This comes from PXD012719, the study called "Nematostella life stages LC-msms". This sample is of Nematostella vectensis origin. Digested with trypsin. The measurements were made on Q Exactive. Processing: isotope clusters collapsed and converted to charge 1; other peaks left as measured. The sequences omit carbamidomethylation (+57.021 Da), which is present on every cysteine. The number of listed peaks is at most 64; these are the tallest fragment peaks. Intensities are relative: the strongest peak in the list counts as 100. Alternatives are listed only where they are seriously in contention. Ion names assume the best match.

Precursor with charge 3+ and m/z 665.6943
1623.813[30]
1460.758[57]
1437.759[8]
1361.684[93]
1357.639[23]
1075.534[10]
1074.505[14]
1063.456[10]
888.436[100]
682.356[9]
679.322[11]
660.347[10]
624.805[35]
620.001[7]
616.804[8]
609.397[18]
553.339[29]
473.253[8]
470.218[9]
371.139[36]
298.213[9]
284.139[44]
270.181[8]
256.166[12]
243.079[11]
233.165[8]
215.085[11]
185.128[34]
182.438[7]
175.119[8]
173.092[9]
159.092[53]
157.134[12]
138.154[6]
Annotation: [(660.35, "y6"), (888.44, "y8"), (1074.51, "y9"), (1357.64, "y11"), (679.32, "y11++"), (185.13, "b2"), (298.21, "b3"), (157.13, "a2"), (256.17, "int(AIA)"), (270.18, "int(AVV)"), (470.22, "int(PWW)"), (159.09, "W immonium")]
Interpretation: LAIAVVAPWWPMAYAAHK
Estimated confidence: 90%
PTMs: none; Molecular formula: C98H143N23O20S; Bonds covered: 6 of 17; Species: Nematostella vectensis; Order not fixed by the main ion series: L1-A2, A4-A7, P8-W9, P11-M12, A13-K18